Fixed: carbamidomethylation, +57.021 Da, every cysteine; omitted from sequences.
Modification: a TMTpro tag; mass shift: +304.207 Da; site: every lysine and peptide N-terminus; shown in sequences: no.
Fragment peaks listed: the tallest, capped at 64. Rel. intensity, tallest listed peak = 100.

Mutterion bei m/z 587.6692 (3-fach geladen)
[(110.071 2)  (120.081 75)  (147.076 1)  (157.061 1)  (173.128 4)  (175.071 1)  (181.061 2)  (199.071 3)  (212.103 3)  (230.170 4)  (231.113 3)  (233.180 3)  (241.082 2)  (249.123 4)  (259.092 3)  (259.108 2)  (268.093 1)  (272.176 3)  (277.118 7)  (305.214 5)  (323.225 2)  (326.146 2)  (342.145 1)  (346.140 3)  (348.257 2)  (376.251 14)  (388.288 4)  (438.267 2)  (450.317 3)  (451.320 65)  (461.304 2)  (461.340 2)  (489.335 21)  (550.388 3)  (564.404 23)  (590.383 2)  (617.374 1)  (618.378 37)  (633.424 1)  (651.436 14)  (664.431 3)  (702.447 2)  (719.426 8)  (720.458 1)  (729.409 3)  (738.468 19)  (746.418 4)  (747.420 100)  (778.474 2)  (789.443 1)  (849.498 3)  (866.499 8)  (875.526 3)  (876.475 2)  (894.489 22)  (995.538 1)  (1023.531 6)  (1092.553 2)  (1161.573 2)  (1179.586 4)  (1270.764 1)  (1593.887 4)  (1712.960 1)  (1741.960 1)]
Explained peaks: 120.081 = imm F, 147.076 = internal-SS-CO, 157.061 = internal-SS-H2O, 175.071 = internal-SS, 241.082 = internal-EE-H2O, 249.123 = internal-EF-CO, 259.092 = internal-EE, 259.108 = internal-EF-H2O, 277.118 = internal-EF, 305.214 = cleaved tag, 348.257 = a1, 376.251 = b1, 451.320 = y1, 461.340 = a2, 489.335 = b2, 564.404 = y2, 590.383 = a3, 618.378 = b3, 633.424 = y3-H2O, 651.436 = y3, 719.426 = a4, 720.458 = y4-H2O, 729.409 = b4-H2O, 738.468 = y4, 747.420 = b4, 849.498 = y5-H2O, 866.499 = a5, 876.475 = b5-H2O, 894.489 = b5, 995.538 = a6, 1023.531 = b6, 1092.553 = b7-H2O, 1179.586 = b8-H2O
Peptide candidates:
1) AIEEFESSLK: confident, 99%
Formula: C67[13C]14H131N13[15N]4O25
Mass error: +0.3 ppm
Intensity explained: 86%
Cleavages seen: 9 of 9
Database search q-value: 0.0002
Protein match: Dystonin (Dst, A0A8I5ZQD4)
Observed mass: 1759.986 Da

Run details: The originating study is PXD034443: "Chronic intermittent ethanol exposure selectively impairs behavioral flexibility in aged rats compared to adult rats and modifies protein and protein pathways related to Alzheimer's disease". The analysed material came from Rattus norvegicus. Experimental condition: material: hippocampus; time: aged (70 weeks old at start); tmt mix: ethanol gavage and water gavage rats; fraction: 21. Digestion was done with trypsin. Acquisition instrument: Q Exactive HF.